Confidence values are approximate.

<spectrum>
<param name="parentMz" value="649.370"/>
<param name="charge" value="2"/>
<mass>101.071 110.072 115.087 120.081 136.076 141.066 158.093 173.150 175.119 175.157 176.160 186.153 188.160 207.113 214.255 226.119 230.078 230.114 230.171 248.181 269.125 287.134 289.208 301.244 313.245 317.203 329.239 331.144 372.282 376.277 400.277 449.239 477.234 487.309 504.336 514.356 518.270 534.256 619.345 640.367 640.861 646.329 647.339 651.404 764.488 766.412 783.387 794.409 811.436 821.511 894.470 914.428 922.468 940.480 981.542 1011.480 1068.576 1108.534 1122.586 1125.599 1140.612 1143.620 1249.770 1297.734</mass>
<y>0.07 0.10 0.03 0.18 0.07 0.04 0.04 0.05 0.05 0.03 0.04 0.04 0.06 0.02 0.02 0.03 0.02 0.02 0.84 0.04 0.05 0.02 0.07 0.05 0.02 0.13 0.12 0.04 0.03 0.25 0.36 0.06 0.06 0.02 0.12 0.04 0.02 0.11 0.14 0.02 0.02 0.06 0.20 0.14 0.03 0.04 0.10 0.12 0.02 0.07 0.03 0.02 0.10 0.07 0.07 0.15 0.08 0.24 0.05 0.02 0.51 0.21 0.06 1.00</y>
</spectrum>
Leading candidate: (+229.16)-SC(+57.02)GLFQK(+229.16) (secure)
PTMs: a TMT 6/10/11-plex tag on the N-terminus, carbamidomethylation on C2 and a TMT 6/10/11-plex tag on K7
Molecular formula: C52[13C]8H98N12[15N]2O15S
Calculated monoisotopic mass: 1296.7266 Da
Matched intensity: 56%
Backbone bonds with an ion: 6 of 6
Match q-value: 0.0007
Source protein: Alpha-fetoprotein (AFP, P02771)
Protein positions: 415-421
Taxon: Homo sapiens
Observed mass: 1296.725 Da
Residues whose order the peaks leave open: none
Marked peaks:
  101.07 immonium Q
  120.08 immonium F
  230.17 cleaved tag
  289.21 a1
  317.20 b1
  331.14 int(C(+57.02)GL)
  376.28 y1
  449.24 a2
  477.23 b2
  487.31 y2-NH3
  504.34 y2
  534.26 b3
  619.35 a4
  640.37 p-H2O²⁺
  640.86 p-NH3²⁺
  647.34 b4
  651.40 y3
  764.49 y4
  766.41 a5
  794.41 b5
  821.51 y5
  894.47 a6
  922.47 b6
  981.54 y6
  1297.73 p

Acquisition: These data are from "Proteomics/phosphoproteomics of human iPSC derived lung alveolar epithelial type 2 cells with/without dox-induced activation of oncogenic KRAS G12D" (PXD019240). The sample is from Homo sapiens. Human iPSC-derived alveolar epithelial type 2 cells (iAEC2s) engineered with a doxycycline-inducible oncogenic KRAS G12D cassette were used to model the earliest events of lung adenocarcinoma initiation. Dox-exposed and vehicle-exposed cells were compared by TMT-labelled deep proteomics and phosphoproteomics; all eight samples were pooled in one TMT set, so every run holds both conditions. Sample conditions: strain: iPSC line with NKX2-1 GFP and SFTPC tdTomato reporters; material: iPSC-derived alveolar epithelial type 2 cells; genotype: doxycycline-inducible KRAS G12D in AAVS1; extract: whole proteome; tmt mix: doxycycline vs vehicle. Digestion enzyme: trypsin. Analysis was carried out on Q Exactive HF-X. Fragment m/z values are singly charged equivalents where a charge could be assigned, and as recorded otherwise.